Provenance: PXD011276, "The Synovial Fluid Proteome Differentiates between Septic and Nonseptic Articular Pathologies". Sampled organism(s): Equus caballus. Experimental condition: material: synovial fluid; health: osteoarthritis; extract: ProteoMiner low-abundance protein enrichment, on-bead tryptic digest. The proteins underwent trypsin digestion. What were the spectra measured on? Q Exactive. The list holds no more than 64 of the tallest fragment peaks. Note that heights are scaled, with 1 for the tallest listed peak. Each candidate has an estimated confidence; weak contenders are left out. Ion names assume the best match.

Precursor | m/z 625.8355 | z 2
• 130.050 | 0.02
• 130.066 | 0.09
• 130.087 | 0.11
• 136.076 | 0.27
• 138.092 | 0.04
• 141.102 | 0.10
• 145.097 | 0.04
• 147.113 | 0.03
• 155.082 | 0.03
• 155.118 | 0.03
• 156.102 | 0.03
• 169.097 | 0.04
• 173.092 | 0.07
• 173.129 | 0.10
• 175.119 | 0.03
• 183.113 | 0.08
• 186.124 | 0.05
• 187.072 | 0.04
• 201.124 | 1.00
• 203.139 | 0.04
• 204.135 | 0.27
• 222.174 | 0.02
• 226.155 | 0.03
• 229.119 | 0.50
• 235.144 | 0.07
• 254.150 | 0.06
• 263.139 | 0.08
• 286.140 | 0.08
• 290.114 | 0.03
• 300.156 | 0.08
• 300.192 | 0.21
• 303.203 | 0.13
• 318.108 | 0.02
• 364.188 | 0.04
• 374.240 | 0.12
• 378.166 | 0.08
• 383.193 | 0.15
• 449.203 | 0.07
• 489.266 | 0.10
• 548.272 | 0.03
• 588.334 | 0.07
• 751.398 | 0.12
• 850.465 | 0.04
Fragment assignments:
| m/z | ion |
|---|---|
| 147.11 | y1 |
| 374.24 | y3 |
| 850.47 | y7 |
| 229.12 | b2 |
| 300.16 | b3 |
| 130.09 | y1-NH3 |
| 383.19 | b4-H2O |
| 201.12 | a2 |
| 145.10 | internal AT-CO |
| 155.08 | internal AT-H2O |
| 173.09 | internal AT |
Hits:
- EVATLFDTVQK: 0.95
Modifications: none | Calculated monoisotopic mass: 1249.6554 Da